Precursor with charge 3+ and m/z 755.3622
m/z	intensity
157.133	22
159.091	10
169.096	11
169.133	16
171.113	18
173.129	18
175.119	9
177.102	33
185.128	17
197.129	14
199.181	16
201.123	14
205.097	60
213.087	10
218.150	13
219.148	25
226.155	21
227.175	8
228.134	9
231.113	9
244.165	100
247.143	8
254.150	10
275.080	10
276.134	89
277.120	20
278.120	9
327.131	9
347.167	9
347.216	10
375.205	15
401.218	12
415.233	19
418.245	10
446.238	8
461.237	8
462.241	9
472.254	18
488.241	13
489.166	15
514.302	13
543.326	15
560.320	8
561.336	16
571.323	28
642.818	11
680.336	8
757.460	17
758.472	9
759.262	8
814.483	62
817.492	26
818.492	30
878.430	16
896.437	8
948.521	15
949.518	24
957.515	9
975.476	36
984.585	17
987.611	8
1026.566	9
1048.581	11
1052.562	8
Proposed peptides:
#1 GFAVAGC[Carbamidomethyl]EPDEM[Oxidation]GIGPVFAVPK | fairly confident
PTMs: carbamidomethylation on C7 and oxidation on M12
Molecular formula: C101H154N24O31S2
Calculated mass: 2263.0653 Da
Precursor mass error: -0.2 ppm
Share of listed intensity explained: 45%
Backbone bonds with an ion: 9 of 21
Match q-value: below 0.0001
Source protein: Acetyl-CoA acetyltransferase / thiolase (atoB, Q1LM94)
Location: 277-298
Species: Cupriavidus metallidurans
Neutral mass: 2263.065 Da
Annotation:
| m/z | ion |
|---|---|
| 177.102 | a2 |
| 205.097 | b2 |
| 226.155 | y2-H2O |
| 228.134 | int(VAG) |
| 244.165 | y2 |
| 254.150 | int(GPV) |
| 276.134 | b3 |
| 375.205 | b4 |
| 401.218 | int(GPVF) |
| 415.233 | int(PVFA) |
| 418.245 | a5 |
| 446.238 | b5 |
| 489.166 | int(PDEM[Oxidation]) |
| 514.302 | int(PVFAV) |
| 561.336 | y5 |
| 757.460 | y7 |
| 814.483 | y8 |
| 984.585 | y10 |

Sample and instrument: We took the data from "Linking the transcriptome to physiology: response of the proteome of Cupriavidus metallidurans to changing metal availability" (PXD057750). The specimen is from Cupriavidus metallidurans CH34. The proteins underwent trypsin digestion. Instrument: Orbitrap Exploris 480; fragmentation: HCD.